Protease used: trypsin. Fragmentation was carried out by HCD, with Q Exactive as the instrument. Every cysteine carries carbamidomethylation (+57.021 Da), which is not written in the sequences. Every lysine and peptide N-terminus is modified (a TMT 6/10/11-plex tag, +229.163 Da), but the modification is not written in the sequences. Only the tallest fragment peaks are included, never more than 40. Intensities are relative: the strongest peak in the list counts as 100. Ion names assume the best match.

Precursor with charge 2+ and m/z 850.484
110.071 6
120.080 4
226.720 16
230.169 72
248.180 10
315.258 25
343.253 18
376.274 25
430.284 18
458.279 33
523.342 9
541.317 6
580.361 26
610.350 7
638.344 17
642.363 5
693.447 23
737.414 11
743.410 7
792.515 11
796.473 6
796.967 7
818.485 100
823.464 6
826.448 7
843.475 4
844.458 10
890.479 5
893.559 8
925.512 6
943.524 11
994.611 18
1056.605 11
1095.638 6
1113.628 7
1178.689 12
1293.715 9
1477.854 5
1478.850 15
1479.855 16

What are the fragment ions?
- immonium F, 120.080
- whole tag, 230.169
- a1, 315.258
- b1, 343.253
- y1, 376.274
- a2, 430.284
- b2, 458.279
- y2, 523.342
- b3-CH4SO, 541.317
- y3, 580.361
- b4-CH4SO, 642.363
- y4, 693.447
- b5-CH4SO, 743.410
- y5, 792.515
- precursor-CH4SO++, 818.485
- b6-CH4SO, 844.458
- y6, 893.559
- b7-CH4SO, 943.524
- y7, 994.611
- b8-CH4SO, 1056.605
- b9-CH4SO, 1113.628
- y9-CH4SO, 1178.689
- y10-CH4SO, 1293.715

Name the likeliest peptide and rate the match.
IDM[Oxidation]TTTVLGFK, 99%

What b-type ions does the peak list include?
b1 and b2.

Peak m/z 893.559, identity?
That's y6 at m/z 893.559, in other words the last 6 residues (TVLGFK), charge 1+.

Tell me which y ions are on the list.
y1, y2, y3, y4, y5, y6 and y7.

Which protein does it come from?
Glycolate oxidase 1 (GLO1, Q9LRR9), residues 58 to 68; number of other genes with the same peptide: 4.